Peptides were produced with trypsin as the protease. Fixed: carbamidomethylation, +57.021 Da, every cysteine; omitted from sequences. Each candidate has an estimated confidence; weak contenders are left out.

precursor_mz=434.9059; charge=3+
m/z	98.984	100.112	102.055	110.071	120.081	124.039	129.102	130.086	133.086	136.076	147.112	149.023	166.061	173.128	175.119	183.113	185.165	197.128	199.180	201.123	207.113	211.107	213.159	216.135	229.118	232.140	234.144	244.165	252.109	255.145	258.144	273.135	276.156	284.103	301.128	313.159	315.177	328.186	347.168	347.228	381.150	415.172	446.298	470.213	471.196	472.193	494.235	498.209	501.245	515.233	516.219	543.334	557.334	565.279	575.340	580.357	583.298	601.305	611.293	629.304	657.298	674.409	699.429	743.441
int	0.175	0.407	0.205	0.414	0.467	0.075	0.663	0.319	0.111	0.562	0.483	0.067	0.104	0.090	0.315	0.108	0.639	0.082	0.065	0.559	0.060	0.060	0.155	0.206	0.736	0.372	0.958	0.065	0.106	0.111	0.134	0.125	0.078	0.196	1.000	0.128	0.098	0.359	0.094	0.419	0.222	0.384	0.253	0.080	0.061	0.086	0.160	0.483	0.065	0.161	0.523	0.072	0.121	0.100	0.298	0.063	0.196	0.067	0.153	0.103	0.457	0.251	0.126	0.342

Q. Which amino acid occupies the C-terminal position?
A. Lysine, K.

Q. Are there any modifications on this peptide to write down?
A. No, nothing to report.

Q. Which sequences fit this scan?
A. YHNTIVEVISK
Chance of being right: 0.99

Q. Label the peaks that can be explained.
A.
| m/z | ion |
|---|---|
| 102.055 | E immonium |
| 110.071 | H immonium |
| 129.102 | y1-H2O |
| 130.086 | y1-NH3 |
| 136.076 | Y immonium |
| 147.112 | y1 |
| 173.128 | int(IS-CO) |
| 183.113 | int(IS-H2O) |
| 185.165 | int(IV-CO) |
| 201.123 | int(IS) |
| 211.107 | int(VE-H2O) |
| 213.159 | int(IV) |
| 216.135 | y2-H2O |
| 229.118 | int(VE) |
| 234.144 | y2 |
| 252.109 | int(HN) |
| 273.135 | a2 |
| 301.128 | b2 |
| 328.186 | int(VEV) |
| 347.228 | y3 |
| 415.172 | b3 |
| 446.298 | y4 |
| 498.209 | b4-H2O |
| 516.219 | b4 |
| 557.334 | y5-H2O |
| 575.340 | y5 |
| 601.305 | a5 |
| 611.293 | b5-H2O |
| 629.304 | b5 |
| 674.409 | y6 |

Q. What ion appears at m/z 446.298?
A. m/z 446.298 represents y4, namely the last 4 residues (VISK), charge 1+.